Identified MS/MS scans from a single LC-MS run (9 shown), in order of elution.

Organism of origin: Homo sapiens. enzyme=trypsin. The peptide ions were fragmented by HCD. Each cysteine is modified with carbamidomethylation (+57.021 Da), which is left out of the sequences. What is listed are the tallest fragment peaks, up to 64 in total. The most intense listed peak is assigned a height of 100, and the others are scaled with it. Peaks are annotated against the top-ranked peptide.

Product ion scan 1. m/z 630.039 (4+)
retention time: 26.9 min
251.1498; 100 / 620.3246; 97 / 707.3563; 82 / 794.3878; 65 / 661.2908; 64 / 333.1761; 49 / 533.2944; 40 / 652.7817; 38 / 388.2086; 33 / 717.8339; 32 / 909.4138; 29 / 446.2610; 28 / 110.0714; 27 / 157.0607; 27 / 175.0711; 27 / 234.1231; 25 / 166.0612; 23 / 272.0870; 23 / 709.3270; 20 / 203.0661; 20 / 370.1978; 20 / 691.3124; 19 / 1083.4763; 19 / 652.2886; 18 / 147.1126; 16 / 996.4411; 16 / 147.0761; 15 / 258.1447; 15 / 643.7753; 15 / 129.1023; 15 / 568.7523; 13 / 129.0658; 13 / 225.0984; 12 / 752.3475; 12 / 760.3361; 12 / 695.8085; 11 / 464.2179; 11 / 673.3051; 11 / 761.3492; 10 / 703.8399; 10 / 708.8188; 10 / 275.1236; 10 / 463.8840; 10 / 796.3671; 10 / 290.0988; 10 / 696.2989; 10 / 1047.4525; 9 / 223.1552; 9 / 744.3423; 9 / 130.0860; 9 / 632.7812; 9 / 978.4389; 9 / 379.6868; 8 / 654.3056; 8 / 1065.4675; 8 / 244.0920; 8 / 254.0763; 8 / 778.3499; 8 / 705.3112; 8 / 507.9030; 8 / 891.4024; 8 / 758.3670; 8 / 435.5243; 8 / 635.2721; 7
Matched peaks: 147.1126 -> y1 +K | 333.1761 -> y3 +GE | 446.2610 -> y4 +L | 533.2944 -> y5 +S | 620.3246 -> y6 +S | 707.3563 -> y7 +S | 794.3878 -> y8 +S | 909.4138 -> y9 +D | 996.4411 -> y10 +S | 1083.4763 -> y11 +S | 978.4389 -> y19 2+ | 1065.4675 -> y21 2+ +SS | 251.1498 -> b2 +IH | 388.2086 -> b3 +H | 691.3124 -> b6 +SSE | 778.3499 -> b7 +S | 568.7523 -> b10 2+ +KDD | 632.7812 -> b11 2+ +Q | 661.2908 -> b12 2+ +G | 717.8339 -> b13 2+ +L | 761.3492 -> b14 2+ +S | 507.9030 -> b14 3+ | 129.1023 -> y1-H2O | 130.0860 -> y1-NH3 | 258.1447 -> y2-H2O | 891.4024 -> y9-H2O | 370.1978 -> b3-H2O | 673.3051 -> b6-H2O | 760.3361 -> b7-H2O | 652.2886 -> b12-H2O 2+ | 652.7817 -> b12-NH3 2+ | 709.3270 -> b13-NH3 2+ | 752.3475 -> b14-H2O 2+ | 223.1552 -> a2 | 147.0761 -> SS-CO internal | 157.0607 -> SS-H2O internal | 175.0711 -> SS internal | 203.0661 -> SD internal | 225.0984 -> HS internal | 244.0920 -> DQ internal | 272.0870 -> SSD-H2O internal | 275.1236 -> HH internal | 290.0988 -> SSD internal | 110.0714 -> H immonium
First choice: IHHSSESKDDQGLSSDSSSSLGEK (prob. 99%)
Modifications: none | Theoretical neutral mass: 2516.1263 Da | Backbone bonds with an ion: 18 of 23 | Protein match: Intron Large complex component GCFC2 (GCFC2, P16383) | Order not fixed by the main ion series: I1-H2, K8-D10, G22-E23

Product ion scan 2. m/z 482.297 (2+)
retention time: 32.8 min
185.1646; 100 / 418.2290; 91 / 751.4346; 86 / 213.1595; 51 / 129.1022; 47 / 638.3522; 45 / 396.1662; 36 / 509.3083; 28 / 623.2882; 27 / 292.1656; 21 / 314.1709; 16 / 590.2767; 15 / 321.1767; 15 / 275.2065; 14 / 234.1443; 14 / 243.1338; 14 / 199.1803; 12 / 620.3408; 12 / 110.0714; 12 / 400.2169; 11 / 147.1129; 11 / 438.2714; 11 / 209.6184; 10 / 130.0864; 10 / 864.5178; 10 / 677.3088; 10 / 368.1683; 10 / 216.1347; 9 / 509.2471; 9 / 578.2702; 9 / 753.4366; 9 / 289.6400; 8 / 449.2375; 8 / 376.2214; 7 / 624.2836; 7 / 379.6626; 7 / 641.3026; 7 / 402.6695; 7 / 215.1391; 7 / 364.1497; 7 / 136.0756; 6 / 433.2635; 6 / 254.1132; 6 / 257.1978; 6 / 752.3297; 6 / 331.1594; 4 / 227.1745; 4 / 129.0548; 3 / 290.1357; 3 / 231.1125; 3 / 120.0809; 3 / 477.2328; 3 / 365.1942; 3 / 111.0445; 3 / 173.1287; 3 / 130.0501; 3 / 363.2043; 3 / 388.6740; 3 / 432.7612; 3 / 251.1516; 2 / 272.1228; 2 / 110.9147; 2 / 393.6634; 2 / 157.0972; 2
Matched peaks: 147.1129 -> y1 +K | 275.2065 -> y2 +K | 438.2714 -> y3 +Y | 509.3083 -> y4 +A | 638.3522 -> y5 +E | 751.4346 -> y6 +I | 376.2214 -> y6 2+ | 864.5178 -> y7 +L | 432.7612 -> y7 2+ | 213.1595 -> b2 +VL | 129.1022 -> y1-H2O | 130.0864 -> y1-NH3 | 257.1978 -> y2-H2O | 620.3408 -> y5-H2O | 185.1646 -> a2 | 199.1803 -> LI-CO internal | 215.1391 -> IE-CO internal | 227.1745 -> LI internal | 243.1338 -> IE internal | 292.1656 -> YK internal | 314.1709 -> IEA internal | 363.2043 -> AYK internal | 364.1497 -> EAY internal | 477.2328 -> IEAY internal | 136.0756 -> Y immonium
First choice: VLIEAYKK (prob. 99%)
Modifications: none | Theoretical neutral mass: 962.5801 Da | Backbone bonds with an ion: 7 of 7 | Protein match: E3 ubiquitin-protein ligase UBR2 (UBR2, Q8IWV8) | Order not fixed by the main ion series: none

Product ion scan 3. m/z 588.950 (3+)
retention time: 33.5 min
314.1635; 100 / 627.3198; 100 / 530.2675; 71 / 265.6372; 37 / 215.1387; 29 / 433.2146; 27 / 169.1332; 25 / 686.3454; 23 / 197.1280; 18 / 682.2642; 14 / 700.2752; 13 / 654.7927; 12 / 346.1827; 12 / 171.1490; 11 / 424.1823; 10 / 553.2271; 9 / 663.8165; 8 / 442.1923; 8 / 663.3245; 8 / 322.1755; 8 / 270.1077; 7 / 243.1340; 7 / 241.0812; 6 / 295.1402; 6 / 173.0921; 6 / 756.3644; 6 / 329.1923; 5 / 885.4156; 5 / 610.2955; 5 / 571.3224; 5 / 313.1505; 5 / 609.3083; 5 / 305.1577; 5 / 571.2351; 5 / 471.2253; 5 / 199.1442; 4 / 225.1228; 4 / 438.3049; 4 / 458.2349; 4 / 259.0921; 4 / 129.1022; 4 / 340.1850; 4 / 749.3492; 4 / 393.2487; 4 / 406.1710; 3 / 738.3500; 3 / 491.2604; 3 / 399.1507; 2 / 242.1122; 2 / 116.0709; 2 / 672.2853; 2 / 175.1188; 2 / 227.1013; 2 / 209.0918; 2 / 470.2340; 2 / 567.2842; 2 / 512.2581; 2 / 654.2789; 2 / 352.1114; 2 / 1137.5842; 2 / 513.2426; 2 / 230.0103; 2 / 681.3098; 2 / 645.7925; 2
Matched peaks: 175.1188 -> y1 +R | 346.1827 -> y4 +GGG | 433.2146 -> y5 +S | 530.2675 -> y6 +P | 265.6372 -> y6 2+ | 627.3198 -> y7 +P | 314.1635 -> y7 2+ | 756.3644 -> y8 +E | 243.1340 -> b2 +EL | 340.1850 -> b3 +P | 512.2581 -> y6-H2O | 513.2426 -> y6-NH3 | 609.3083 -> y7-H2O | 610.2955 -> y7-NH3 | 305.1577 -> y7-H2O 2+ | 738.3500 -> y8-H2O | 654.7927 -> y14-H2O 2+ | 225.1228 -> b2-H2O | 322.1755 -> b3-H2O | 215.1387 -> a2 | 169.1332 -> PV-CO internal | 197.1280 -> PV internal | 209.0918 -> EP-H2O internal | 227.1013 -> EP internal | 241.0812 -> EE-H2O internal | 242.1122 -> PGS internal | 259.0921 -> EE internal | 313.1505 -> PGSA internal | 442.1923 -> PGSAE internal | 571.2351 -> PGSAEE internal
First choice: ELPVPGSAEEEPPSGGGR (prob. 99%)
Modifications: none | Theoretical neutral mass: 1763.8326 Da | Backbone bonds with an ion: 8 of 17 | Protein match: Intron Large complex component GCFC2 (GCFC2, P16383) | Order not fixed by the main ion series: E1-L2, V4-E10

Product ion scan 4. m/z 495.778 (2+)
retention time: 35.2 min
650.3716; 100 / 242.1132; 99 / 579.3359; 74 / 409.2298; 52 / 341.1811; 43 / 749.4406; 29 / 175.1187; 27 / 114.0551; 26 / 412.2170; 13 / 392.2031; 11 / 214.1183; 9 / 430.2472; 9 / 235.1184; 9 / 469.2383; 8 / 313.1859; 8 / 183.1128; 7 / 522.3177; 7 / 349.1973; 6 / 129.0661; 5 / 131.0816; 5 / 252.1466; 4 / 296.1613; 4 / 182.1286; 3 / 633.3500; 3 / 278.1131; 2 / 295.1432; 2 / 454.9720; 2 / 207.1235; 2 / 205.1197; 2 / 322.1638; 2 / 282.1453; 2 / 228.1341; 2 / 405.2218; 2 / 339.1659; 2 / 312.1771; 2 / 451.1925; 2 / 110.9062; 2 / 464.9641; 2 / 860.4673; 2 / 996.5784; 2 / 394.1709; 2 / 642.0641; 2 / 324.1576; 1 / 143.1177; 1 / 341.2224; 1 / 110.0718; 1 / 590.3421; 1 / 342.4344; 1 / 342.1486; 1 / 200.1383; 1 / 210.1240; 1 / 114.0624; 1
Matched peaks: 175.1187 -> y1 +R | 312.1771 -> y2 +H | 409.2298 -> y3 +P | 522.3177 -> y4 +L | 579.3359 -> y5 +G | 650.3716 -> y6 +A | 749.4406 -> y7 +V | 114.0551 -> b1 +(+42.01)-A | 242.1132 -> b2 +Q | 341.1811 -> b3 +V | 412.2170 -> b4 +A | 469.2383 -> b5 +G | 392.2031 -> y3-NH3 | 633.3500 -> y6-NH3 | 860.4673 -> y8-NH3 | 324.1576 -> b3-NH3 | 214.1183 -> a2 | 313.1859 -> a3 | 129.0661 -> AG internal | 200.1383 -> QV-CO internal | 207.1235 -> PH-CO internal | 228.1341 -> QV internal | 235.1184 -> PH internal | 405.2218 -> GLPH internal | 110.0718 -> H immonium
First choice: (+42.01)-AQVAGLPHR (prob. 99%)
Modifications: acetylation on the N-terminus | Theoretical neutral mass: 989.5407 Da | Backbone bonds with an ion: 8 of 8 | Protein match: Intron Large complex component GCFC2 (GCFC2, P16383) | Order not fixed by the main ion series: none

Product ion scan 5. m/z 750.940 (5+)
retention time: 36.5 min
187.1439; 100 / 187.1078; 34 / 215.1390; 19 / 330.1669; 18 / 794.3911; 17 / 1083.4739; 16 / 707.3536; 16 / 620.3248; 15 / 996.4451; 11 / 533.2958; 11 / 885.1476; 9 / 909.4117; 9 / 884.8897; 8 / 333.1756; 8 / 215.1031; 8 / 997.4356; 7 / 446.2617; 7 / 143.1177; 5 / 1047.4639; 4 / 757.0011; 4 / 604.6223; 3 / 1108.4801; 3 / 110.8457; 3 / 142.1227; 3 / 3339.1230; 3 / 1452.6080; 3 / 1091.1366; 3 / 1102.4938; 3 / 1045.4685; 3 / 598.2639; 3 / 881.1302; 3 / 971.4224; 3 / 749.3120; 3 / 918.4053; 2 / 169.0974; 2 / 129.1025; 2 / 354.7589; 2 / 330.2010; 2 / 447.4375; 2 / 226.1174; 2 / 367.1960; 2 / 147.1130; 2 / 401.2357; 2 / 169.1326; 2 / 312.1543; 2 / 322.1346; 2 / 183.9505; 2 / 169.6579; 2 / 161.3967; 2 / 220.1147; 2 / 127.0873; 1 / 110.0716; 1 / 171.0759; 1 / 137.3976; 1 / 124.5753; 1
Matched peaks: 147.1130 -> y1 +K | 333.1756 -> y3 +GE | 446.2617 -> y4 +L | 533.2958 -> y5 +S | 620.3248 -> y6 +S | 707.3536 -> y7 +S | 794.3911 -> y8 +S | 909.4117 -> y9 +D | 996.4451 -> y10 +S | 1083.4739 -> y11 +S | 215.1390 -> b2 +TL | 330.1669 -> b3 +D | 129.1025 -> y1-H2O | 312.1543 -> b3-H2O | 997.4356 -> b18-NH3 2+ | 187.1439 -> a2 | 169.0974 -> VS-H2O internal | 187.1078 -> VS internal | 215.1031 -> DV internal | 110.0716 -> H immonium
First choice: TLDVSTDEEDKIHHSSESKDDQGLSSDSSSSLGEK picked at isotope +1 (prob. 90%)
Modifications: none | Theoretical neutral mass: 3748.6671 Da | Backbone bonds with an ion: 12 of 34 | Protein match: Intron Large complex component GCFC2 (GCFC2, P16383) | Order not fixed by the main ion series: T1-L2, V4-L24, G33-E34

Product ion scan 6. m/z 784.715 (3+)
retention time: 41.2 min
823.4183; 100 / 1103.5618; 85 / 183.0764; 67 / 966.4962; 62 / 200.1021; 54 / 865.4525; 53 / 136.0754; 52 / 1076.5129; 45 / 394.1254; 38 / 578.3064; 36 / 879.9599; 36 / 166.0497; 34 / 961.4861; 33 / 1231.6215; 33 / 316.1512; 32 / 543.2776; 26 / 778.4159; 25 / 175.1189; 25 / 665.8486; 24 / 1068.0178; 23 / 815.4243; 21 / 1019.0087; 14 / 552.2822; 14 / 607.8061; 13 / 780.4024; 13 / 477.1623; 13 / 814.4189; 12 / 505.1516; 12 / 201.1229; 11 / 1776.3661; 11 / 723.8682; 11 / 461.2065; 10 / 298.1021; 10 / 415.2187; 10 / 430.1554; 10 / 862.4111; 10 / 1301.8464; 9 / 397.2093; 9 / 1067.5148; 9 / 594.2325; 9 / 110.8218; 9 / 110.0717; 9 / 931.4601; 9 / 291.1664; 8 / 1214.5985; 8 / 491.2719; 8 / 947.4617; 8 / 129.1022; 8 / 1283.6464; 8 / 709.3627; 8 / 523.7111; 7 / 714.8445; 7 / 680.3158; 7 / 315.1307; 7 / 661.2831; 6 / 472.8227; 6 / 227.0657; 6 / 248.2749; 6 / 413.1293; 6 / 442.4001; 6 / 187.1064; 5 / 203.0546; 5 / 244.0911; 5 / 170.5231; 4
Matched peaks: 175.1189 -> y1 +R | 491.2719 -> y4 +GMK | 578.3064 -> y5 +S | 778.4159 -> y7 +SI | 865.4525 -> y8 +S | 966.4962 -> y9 +T | 1103.5618 -> y10 +H | 552.2822 -> y10 2+ | 1231.6215 -> y11 +Q | 665.8486 -> y12 2+ +V | 823.4183 -> y15 2+ +SLD | 879.9599 -> y16 2+ +I | 961.4861 -> y17 2+ +Y | 1019.0087 -> y18 2+ +D | 1076.5129 -> y19 2+ +D | 200.1021 -> b2 +AQ | 315.1307 -> b3 +D | 430.1554 -> b4 +D | 543.2776 -> y10-H2O 2+ | 1214.5985 -> y11-NH3 | 607.8061 -> y11-NH3 2+ | 714.8445 -> y13-NH3 2+ | 814.4189 -> y15-H2O 2+ | 1067.5148 -> y19-H2O 2+ | 1068.0178 -> y19-NH3 2+ | 183.0764 -> b2-NH3 | 298.1021 -> b3-NH3 | 413.1293 -> b4-NH3 | 201.1229 -> IS internal | 244.0911 -> QD internal | 316.1512 -> SLD internal | 394.1254 -> DDY internal | 415.2187 -> SLDV internal | 110.0717 -> H immonium | 136.0754 -> Y immonium
First choice: AQDDYISLDVQHTSSISGMKR picked at isotope +1 (prob. 90%)
Modifications: none | Theoretical neutral mass: 2350.1223 Da | Backbone bonds with an ion: 14 of 20 | Protein match: Intron Large complex component GCFC2 (GCFC2, P16383) | Order not fixed by the main ion series: A1-Q2, S7-D9, S15-I16, G18-K20

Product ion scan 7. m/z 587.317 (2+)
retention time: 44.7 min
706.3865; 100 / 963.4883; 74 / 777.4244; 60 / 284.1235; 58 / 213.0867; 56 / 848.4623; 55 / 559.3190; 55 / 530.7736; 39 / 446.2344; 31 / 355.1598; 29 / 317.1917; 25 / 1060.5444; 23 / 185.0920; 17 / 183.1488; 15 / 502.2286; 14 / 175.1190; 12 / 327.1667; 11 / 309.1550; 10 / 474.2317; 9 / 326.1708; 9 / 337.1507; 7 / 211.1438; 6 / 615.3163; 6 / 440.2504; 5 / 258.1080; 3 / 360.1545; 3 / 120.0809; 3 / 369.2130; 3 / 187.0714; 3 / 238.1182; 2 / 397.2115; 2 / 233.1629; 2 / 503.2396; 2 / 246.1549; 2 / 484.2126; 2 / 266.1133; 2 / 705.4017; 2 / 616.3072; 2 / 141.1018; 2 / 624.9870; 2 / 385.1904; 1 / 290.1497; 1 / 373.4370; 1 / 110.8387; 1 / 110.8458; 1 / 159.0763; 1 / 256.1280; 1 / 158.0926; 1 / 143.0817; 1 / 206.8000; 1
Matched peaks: 175.1190 -> y1 +R | 246.1549 -> y2 +A | 317.1917 -> y3 +A | 446.2344 -> y4 +Q(+0.98) | 559.3190 -> y5 +I | 706.3865 -> y6 +F | 777.4244 -> y7 +A | 848.4623 -> y8 +A | 963.4883 -> y9 +D | 1060.5444 -> y10 +P | 530.7736 -> y10 2+ | 211.1438 -> b2 +IP | 326.1708 -> b3 +D | 397.2115 -> b4 +A | 615.3163 -> b6 +AF | 158.0926 -> y1-NH3 | 183.1488 -> a2 | 369.2130 -> a4 | 143.0817 -> AA internal | 159.0763 -> DA-CO internal | 185.0920 -> PD-CO internal | 187.0714 -> DA internal | 213.0867 -> PD internal | 258.1080 -> DAA internal | 284.1235 -> PDA internal | 290.1497 -> AAF internal | 355.1598 -> PDAA internal | 502.2286 -> PDAAF internal | 120.0809 -> F immonium
First choice: IPDAAFIQ(+0.98)AAR (prob. 99%)
Modifications: deamidation on Q8 | Theoretical neutral mass: 1172.6190 Da | Backbone bonds with an ion: 10 of 10 | Protein match: Intron Large complex component GCFC2 (GCFC2, P16383) | Order not fixed by the main ion series: none

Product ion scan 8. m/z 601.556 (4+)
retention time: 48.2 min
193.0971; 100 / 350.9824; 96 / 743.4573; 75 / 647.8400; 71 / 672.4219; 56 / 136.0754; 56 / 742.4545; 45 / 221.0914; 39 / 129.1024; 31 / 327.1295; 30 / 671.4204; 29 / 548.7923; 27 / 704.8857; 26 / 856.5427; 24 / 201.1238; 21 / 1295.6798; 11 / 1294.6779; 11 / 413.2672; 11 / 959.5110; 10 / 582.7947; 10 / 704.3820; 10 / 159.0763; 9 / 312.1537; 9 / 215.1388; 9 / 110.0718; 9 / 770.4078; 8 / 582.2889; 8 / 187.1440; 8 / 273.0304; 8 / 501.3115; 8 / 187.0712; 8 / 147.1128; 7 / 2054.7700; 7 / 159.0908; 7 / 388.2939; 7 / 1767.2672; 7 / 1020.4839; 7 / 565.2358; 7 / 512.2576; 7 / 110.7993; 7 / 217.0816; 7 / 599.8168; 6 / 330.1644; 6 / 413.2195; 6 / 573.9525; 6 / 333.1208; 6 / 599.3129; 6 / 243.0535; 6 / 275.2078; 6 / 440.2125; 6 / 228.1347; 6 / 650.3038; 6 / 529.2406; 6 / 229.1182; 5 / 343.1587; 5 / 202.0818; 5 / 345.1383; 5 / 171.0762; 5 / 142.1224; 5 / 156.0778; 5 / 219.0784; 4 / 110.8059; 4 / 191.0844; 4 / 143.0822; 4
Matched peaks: 147.1128 -> y1 +K | 275.2078 -> y2 +K | 388.2939 -> y3 +I | 959.5110 -> y9 | 548.7923 -> y10 2+ +H | 599.3129 -> y11 2+ +T | 1294.6779 -> y12 +P | 647.8400 -> y12 2+ | 704.3820 -> y13 2+ +I | 221.0914 -> b2 +GY | 129.1024 -> y1-H2O | 193.0971 -> a2 | 312.1537 -> LTD-H2O internal | 330.1644 -> LTD internal | 333.1208 -> NSM internal | 343.1587 -> DLN internal | 565.2358 -> PTHGGD internal | 110.0718 -> H immonium | 136.0754 -> Y immonium | 599.8168 -> y11 2+ 13C | 704.8857 -> y13 2+ 13C | 1295.6798 -> y12 13C
First choice: GYLTDLNSMIPTHGGDINDIKK picked at isotope +1 (prob. 90%)
Modifications: none | Theoretical neutral mass: 2401.1948 Da | Backbone bonds with an ion: 9 of 21 | Protein match: Pre-mRNA-processing factor 6 (PRPF6, O94906) | Order not fixed by the main ion series: G1-Y2, L3-M9, G14-D19

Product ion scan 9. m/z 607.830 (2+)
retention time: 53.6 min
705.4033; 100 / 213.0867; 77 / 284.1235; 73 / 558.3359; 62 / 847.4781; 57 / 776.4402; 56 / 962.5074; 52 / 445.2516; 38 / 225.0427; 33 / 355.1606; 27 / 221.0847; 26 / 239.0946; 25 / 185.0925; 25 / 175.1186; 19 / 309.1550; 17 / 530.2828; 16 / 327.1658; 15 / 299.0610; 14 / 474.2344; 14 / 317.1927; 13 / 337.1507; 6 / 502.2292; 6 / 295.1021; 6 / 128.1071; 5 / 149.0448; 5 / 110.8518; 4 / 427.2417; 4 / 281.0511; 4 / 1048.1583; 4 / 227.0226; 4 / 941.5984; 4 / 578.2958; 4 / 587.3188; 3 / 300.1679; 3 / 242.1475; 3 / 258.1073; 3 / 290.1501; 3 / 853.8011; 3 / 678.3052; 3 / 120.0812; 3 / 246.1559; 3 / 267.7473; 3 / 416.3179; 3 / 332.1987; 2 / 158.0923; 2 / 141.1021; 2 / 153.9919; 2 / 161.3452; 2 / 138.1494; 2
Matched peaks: 175.1186 -> y1 +R | 246.1559 -> y2 +A | 317.1927 -> y3 +A | 445.2516 -> y4 +Q | 558.3359 -> y5 +I | 705.4033 -> y6 +F | 776.4402 -> y7 +A | 847.4781 -> y8 +A | 962.5074 -> y9 +D | 530.2828 -> y10 2+ +P | 158.0923 -> y1-NH3 | 300.1679 -> y3-NH3 | 427.2417 -> y4-H2O | 128.1071 -> a1 | 185.0925 -> PD-CO internal | 213.0867 -> PD internal | 242.1475 -> IQ internal | 258.1073 -> DAA internal | 284.1235 -> PDA internal | 290.1501 -> AAF internal | 332.1987 -> AFI internal | 355.1606 -> PDAA internal | 502.2292 -> PDAAF internal | 120.0812 -> F immonium
First choice: (+42.01)-IPDAAFIQAAR (prob. 99%)
Modifications: acetylation on the N-terminus | Theoretical neutral mass: 1213.6455 Da | Backbone bonds with an ion: 10 of 10 | Protein match: Intron Large complex component GCFC2 (GCFC2, P16383) | Order not fixed by the main ion series: none